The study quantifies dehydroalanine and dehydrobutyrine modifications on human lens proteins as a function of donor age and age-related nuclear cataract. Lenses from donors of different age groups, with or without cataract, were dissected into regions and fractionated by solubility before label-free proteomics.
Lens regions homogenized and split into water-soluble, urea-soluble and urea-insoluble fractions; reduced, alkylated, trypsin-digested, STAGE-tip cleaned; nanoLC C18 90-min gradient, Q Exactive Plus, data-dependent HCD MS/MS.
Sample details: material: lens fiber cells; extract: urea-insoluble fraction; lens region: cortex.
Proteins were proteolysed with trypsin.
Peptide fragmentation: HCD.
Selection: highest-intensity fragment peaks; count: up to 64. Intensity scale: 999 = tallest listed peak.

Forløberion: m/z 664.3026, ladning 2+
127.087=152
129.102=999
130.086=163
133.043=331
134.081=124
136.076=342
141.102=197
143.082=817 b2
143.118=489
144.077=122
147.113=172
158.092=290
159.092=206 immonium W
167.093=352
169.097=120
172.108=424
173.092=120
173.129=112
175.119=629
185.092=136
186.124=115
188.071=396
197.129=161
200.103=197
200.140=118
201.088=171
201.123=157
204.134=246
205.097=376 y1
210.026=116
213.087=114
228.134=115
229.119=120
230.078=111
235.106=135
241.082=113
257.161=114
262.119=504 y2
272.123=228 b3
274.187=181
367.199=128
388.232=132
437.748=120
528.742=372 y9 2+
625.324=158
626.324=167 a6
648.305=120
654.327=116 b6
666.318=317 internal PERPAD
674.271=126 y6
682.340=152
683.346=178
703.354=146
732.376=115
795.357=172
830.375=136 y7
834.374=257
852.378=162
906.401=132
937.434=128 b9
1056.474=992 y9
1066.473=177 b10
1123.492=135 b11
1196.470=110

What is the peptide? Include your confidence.
AAEPERPADEGW [0.99]

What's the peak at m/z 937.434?
The ion b9 accounts for m/z 937.434: the first 9 residues (AAEPERPAD), charge 1+.

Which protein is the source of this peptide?
Filensin (BFSP1, Q12934), residues 24 to 35.

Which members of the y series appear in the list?
y1, y2, y6, y7 and y9.

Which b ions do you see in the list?
b2, b3, b6, b9, b10 and b11.